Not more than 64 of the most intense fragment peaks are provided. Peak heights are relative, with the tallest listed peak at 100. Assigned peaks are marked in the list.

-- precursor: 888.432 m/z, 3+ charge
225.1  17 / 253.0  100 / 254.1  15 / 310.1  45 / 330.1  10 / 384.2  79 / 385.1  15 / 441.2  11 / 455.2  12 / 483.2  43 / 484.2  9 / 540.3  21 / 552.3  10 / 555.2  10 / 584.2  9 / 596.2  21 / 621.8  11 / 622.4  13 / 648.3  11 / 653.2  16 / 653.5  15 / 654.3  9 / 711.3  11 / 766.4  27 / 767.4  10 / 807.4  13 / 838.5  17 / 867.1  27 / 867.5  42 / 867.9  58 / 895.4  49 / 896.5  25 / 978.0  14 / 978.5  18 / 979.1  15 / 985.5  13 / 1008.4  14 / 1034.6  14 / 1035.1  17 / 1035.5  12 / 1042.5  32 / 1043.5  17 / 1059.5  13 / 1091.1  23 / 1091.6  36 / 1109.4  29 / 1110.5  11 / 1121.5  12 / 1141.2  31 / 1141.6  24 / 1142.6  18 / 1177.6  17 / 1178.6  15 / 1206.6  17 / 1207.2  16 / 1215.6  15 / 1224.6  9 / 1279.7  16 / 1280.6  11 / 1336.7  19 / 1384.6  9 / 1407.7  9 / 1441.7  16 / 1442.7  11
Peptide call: none found

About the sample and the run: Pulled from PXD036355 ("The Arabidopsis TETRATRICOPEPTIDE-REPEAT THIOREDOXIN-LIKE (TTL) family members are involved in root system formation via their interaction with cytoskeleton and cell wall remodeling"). The sample under study is from Arabidopsis thaliana. The proteins were cleaved with trypsin. The instrument was Orbitrap Fusion. Fragment tolerance: 0.5 m/z.